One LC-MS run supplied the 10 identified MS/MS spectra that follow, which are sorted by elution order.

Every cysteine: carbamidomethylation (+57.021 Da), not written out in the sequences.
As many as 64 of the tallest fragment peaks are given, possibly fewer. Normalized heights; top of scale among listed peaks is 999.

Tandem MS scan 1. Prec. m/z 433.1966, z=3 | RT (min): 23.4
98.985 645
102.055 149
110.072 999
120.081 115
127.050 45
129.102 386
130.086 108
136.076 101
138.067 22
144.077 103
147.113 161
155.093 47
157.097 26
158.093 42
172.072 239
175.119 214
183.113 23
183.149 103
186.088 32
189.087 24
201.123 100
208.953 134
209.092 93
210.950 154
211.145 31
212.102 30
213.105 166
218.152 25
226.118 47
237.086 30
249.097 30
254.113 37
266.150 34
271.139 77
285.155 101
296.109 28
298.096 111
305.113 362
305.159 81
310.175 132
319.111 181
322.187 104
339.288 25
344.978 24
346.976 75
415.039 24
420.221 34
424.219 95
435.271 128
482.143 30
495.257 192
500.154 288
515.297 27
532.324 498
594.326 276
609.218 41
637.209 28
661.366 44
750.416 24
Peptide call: HCSDHEPLFR
Estimated probability: 0.99
Not ruled out: none close
Chemical formula: C55H80N18O17S; Cleavages seen: 7 of 9
Fragment matches:
- 110.072: immonium H
- 532.324: y4
- 500.154: b4
- 175.119: y1
- 319.111: b5^2
- 102.055: immonium E
- 435.271: y3
- 120.081: immonium F
- 298.096: b2
- 322.187: y2
- 305.159: y2-NH3
- 661.366: y5
- 158.093: y1-NH3
- 609.218: a5
- 482.143: b4-H2O
- 637.209: b5
- 515.297: y4-NH3

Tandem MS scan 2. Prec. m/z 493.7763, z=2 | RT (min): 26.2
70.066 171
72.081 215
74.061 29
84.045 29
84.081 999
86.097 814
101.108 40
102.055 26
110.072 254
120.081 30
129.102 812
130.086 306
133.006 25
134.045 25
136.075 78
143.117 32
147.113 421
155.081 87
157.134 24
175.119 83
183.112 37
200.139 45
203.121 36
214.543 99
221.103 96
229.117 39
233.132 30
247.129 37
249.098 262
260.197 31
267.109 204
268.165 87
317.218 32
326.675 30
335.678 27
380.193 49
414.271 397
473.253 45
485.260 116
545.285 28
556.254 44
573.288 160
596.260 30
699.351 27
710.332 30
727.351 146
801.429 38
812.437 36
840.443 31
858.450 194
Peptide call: KGCNLPGIK
Estimated probability: 0.99
Not ruled out: none close
Chemical formula: C42H75N13O12S; Cleavages seen: 6 of 8
Fragment matches:
- 84.081: immonium K-NH3
- 86.097: immonium L/I
- 129.102: y1-H2O
- 147.113: y1
- 414.271: y4
- 130.086: y1-NH3
- 858.450: y8
- 70.066: immonium P
- 727.351: b7
- 485.260: precursor-NH3^2
- 268.165: internal-LPG
- 155.081: internal-PG
- 556.254: b5-NH3
- 101.108: a1
- 801.429: y7
- 317.218: y3
- 840.443: b8
- 260.197: y2
- 710.332: b7-NH3

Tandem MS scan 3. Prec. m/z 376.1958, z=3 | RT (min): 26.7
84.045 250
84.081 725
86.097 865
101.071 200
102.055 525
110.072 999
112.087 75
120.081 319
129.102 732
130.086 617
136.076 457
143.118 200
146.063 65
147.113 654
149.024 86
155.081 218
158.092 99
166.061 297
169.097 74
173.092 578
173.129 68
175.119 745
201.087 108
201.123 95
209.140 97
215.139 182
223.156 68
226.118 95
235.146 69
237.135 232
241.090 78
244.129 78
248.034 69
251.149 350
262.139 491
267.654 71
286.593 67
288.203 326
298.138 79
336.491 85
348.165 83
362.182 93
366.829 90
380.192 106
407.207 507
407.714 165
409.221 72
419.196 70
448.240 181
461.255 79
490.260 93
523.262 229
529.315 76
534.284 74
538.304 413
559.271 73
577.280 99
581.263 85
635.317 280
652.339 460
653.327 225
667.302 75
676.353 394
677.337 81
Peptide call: AEIHVESVDK
Estimated probability: 0.99
Not ruled out: none close
Chemical formula: C48H79N13O18; Cleavages seen: 7 of 9
Fragment matches:
- 110.072: immonium H
- 86.097: immonium L/I
- 129.102: y1-H2O
- 84.081: immonium K-NH3
- 147.113: y1
- 130.086: y1-NH3
- 173.092: a2
- 102.055: immonium E
- 407.207: y7^2
- 262.139: y2
- 676.353: y6
- 84.045: immonium E-H2O
- 448.240: y4
- 201.087: b2
- 380.192: internal-EIH
- 577.280: y5
- 226.118: b4^2
- 362.182: internal-EIH-H2O
- 244.129: y2-H2O
- 559.271: y5-H2O

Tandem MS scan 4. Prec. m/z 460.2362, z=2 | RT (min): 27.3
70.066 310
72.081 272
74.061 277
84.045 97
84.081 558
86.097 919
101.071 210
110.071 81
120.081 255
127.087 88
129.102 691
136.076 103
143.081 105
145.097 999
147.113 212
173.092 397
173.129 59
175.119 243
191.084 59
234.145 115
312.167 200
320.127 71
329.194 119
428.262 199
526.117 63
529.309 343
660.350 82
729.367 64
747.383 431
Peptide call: TASMTVGPR
Estimated probability: 0.99
Not ruled out: none close
Chemical formula: C37H66N12O13S; Cleavages seen: 6 of 8
Fragment matches:
- 145.097: a2
- 747.383: y7
- 173.092: b2
- 529.309: y5
- 70.066: immonium P
- 74.061: a1
- 72.081: immonium V
- 175.119: y1
- 312.167: y3-NH3
- 428.262: y4
- 329.194: y3
- 660.350: y6
- 320.127: internal-SMT
- 729.367: y7-H2O

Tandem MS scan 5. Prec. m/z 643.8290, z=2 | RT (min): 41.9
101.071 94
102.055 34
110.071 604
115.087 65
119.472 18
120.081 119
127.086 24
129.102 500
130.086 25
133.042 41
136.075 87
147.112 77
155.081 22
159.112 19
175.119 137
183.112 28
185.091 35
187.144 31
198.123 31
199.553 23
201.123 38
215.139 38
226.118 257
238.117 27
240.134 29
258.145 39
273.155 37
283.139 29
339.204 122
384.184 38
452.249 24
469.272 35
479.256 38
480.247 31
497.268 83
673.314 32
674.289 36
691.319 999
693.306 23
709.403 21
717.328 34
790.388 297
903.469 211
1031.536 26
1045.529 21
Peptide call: TGPQLVPSATCR
Estimated probability: 0.90
Not ruled out: none close
Chemical formula: C53H91N17O18S; Cleavages seen: 5 of 11
Fragment matches:
- 691.319: y6
- 790.388: y7
- 226.118: internal-PQ
- 903.469: y8
- 175.119: y1
- 339.204: internal-PQL
- 101.071: immonium Q
- 497.268: b5
- 133.042: immonium C(cam)
- 479.256: b5-H2O
- 384.184: b4
- 674.289: y6-NH3
- 469.272: a5
- 185.091: internal-PS
- 673.314: y6-H2O
- 198.123: internal-PQ-CO
- 480.247: b5-NH3
- 283.139: internal-GPQ
- 238.117: b3-H2O
- 1031.536: y9
- 127.086: internal-GP-CO
- 155.081: internal-GP

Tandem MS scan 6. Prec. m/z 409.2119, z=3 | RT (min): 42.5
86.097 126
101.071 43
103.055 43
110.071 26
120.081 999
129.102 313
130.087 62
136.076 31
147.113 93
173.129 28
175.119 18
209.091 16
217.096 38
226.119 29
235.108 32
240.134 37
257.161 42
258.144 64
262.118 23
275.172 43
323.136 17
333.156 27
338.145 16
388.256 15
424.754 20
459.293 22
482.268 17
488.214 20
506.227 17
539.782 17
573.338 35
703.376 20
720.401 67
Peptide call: FDDKFNALQK
Estimated probability: 0.99
Not ruled out: none close
Chemical formula: C56H84N14O17; Cleavages seen: 9 of 9
Fragment matches:
- 120.081: immonium F
- 129.102: y1-H2O
- 86.097: immonium L/I
- 147.113: y1
- 720.401: y6
- 258.144: y2-NH3
- 130.087: y1-NH3
- 101.071: immonium Q
- 275.172: y2
- 257.161: y2-H2O
- 573.338: y5
- 235.108: a2
- 333.156: internal-FNA
- 262.118: internal-FN
- 459.293: y4
- 424.754: y7^2
- 703.376: y6-NH3
- 488.214: b4-H2O
- 539.782: y9^2
- 482.268: y8^2
- 506.227: b4
- 388.256: y3

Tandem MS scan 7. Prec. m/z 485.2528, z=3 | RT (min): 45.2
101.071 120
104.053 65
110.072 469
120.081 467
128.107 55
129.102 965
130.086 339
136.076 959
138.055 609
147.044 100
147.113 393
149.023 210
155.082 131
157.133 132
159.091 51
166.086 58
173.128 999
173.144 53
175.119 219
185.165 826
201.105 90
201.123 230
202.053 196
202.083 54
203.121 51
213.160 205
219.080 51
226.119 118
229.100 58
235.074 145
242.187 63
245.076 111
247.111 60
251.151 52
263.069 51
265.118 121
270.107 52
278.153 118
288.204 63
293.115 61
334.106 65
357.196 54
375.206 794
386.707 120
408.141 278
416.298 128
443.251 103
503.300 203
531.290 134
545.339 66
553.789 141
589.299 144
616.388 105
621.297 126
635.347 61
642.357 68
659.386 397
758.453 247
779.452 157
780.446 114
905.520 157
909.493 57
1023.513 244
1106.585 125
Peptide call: TVM(+15.99)SNFVNELRK
Estimated probability: 0.99
Not ruled out: none close
Chemical formula: C62H104N18O20S; Cleavages seen: 8 of 11
Fragment matches:
- 173.128: a2
- 129.102: y1-H2O
- 120.081: immonium F
- 659.386: y5
- 147.113: y1
- 130.086: y1-NH3
- 758.453: y6
- 201.123: b2
- 905.520: y7
- 416.298: y3
- 1106.585: y9
- 642.357: y5-NH3
- 545.339: y4
- 104.053: immonium M

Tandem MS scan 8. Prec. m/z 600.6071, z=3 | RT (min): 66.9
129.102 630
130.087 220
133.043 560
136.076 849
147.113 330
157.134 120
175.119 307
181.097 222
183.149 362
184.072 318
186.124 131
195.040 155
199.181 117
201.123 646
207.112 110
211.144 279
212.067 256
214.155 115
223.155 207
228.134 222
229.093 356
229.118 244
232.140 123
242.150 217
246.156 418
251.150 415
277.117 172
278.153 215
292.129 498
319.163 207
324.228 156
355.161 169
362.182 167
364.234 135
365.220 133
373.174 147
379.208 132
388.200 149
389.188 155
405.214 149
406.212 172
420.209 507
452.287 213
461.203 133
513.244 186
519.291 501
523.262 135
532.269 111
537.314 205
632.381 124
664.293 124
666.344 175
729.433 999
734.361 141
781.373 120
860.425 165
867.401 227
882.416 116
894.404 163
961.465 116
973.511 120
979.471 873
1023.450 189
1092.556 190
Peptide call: YQLGSDCSCPILQMK
Estimated probability: 0.99
Not ruled out: none close
Chemical formula: C75H122N20O25S3; Cleavages seen: 9 of 14
Fragment matches:
- 729.433: y6
- 136.076: immonium Y
- 129.102: y1-H2O
- 133.043: immonium C(cam)
- 519.291: y4
- 292.129: b2
- 147.113: y1
- 130.087: y1-NH3
- 278.153: y2
- 452.287: internal-PILQ
- 406.212: y3
- 324.228: internal-PIL
- 389.188: y3-NH3
- 388.200: y3-H2O
- 405.214: b3
- 373.174: internal-LGSD
- 365.220: y6^2
- 632.381: y5
- 664.293: b6
Probably co-isolated: NNVQIHLPTDFVTGDK/3 at m/z 599.98, with b2 229.093, y3 319.163, y4 420.209, y6 666.344, y7 781.373, y8 882.416, y9 979.471, y10 1092.556

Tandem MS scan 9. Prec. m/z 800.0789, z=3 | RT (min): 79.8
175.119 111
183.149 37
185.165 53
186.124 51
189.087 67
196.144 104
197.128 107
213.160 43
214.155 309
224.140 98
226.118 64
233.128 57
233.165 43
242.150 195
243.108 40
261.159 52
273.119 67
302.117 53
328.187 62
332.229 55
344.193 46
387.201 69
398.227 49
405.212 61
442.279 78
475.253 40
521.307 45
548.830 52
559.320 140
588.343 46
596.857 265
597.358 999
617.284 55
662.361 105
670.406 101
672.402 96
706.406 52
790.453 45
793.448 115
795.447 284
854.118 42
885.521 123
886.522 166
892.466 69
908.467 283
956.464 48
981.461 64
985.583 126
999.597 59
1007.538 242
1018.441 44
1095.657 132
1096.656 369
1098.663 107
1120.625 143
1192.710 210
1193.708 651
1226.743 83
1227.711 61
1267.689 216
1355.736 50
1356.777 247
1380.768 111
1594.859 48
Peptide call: STMNQEIDVIFLVDSSTSVGKK
Estimated probability: 0.90
Not ruled out: none close
Chemical formula: C103H172N26O37S; Cleavages seen: 10 of 21
Fragment matches:
- 908.467: y9
- 1007.538: y10
- 1267.689: y12
- 1120.625: y11
- 793.448: y8
- 1380.768: y13
- 189.087: b2
- 332.229: y3
- 302.117: b3-H2O
- 706.406: y7
- 1594.859: y15
- 1018.441: b9

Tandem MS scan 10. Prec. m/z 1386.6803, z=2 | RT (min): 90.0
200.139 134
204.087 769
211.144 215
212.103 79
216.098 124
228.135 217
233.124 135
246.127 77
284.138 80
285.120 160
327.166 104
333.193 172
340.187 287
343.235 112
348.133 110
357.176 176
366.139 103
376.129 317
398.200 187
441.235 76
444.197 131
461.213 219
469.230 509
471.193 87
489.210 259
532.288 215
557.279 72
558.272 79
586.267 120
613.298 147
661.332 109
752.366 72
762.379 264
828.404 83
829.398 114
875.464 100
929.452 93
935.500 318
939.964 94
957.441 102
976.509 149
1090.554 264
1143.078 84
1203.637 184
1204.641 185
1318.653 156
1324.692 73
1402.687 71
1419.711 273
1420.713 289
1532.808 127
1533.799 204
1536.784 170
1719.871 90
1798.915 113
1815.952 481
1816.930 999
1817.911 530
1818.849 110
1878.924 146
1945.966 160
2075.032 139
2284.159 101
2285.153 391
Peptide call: SGACLPIEEPWLTDINTLTEAQWK
Estimated probability: 0.99
Not ruled out: none close
Chemical formula: C124H190N30O40S; Cleavages seen: 17 of 23
Fragment matches:
- 469.230: internal-PIEE
- 1815.952: y15
- 376.129: b4
- 1420.713: y12 M+1
- 340.187: internal-PIE
- 1419.711: y12
- 1090.554: y9
- 762.379: y6
- 489.210: b5
- 532.288: y4
- 1533.799: y13 M+1
- 1204.641: y10 M+1
- 1203.637: y10
- 333.193: y2
- 1318.653: y11
- 976.509: y8
- 613.298: internal-PWLTD
- 1532.808: y13
- 216.098: b3
- 586.267: b6
- 1798.915: y15-NH3
- 348.133: a4
- 661.332: y5
- 957.441: b9
- 2284.159: y19
- 875.464: y7
- 828.404: b8
- 558.272: a6
- 752.366: internal-PIEEPW
- 1402.687: y12-NH3

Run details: In terms of species, the sample is from Dreissena polymorpha. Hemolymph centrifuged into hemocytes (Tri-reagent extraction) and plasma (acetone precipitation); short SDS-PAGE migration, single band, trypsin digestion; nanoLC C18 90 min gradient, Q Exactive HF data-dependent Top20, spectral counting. The digest was prepared with trypsin. Instrument used: Q Exactive HF.